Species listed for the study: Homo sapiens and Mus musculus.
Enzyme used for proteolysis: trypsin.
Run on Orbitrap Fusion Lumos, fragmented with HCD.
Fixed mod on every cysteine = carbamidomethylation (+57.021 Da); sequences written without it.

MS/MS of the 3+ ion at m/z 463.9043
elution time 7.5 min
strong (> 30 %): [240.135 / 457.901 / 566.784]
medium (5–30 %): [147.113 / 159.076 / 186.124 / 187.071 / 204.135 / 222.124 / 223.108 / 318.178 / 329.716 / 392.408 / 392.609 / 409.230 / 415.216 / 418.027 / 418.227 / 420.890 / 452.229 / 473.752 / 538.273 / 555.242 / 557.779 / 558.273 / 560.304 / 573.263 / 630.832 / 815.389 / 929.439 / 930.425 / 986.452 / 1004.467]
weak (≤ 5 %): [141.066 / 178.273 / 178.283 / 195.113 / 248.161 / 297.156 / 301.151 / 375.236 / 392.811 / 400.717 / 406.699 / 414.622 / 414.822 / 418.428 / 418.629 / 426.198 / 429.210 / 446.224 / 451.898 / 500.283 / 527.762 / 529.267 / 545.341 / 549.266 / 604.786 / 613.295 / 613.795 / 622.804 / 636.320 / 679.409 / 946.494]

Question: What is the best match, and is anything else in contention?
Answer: EKGEETRIENGK, secure, 99%

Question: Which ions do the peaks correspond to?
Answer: y1 = 147.113 | int. GE-CO = 159.076 | y2-H2O = 186.124 | int. GE = 187.071 | y2 = 204.135 | b2-H2O = 240.135 | b3-H2O = 297.156 | y3-NH3 = 301.151 | y3 = 318.178 | y7-NH3^2 = 400.717 | b7-H2O^2 = 406.699 | y7^2 = 409.230 | y11^3 = 420.890 | b4-H2O = 426.198 | y4-H2O = 429.210 | p-H2O^3 = 457.901 | y8^2 = 473.752 | int. ETRI = 500.283 | b9-H2O^2 = 527.762 | y9-H2O^2 = 529.267 | y9^2 = 538.273 | b5-H2O = 555.242 | y10-H2O^2 = 557.779 | y10-NH3^2 = 558.273 | y5 = 560.304 | y10^2 = 566.784 | b11-H2O^2 = 613.295 | b11-H2O^2 M+1 = 613.795 | y11^2 = 630.832 | y8 = 946.494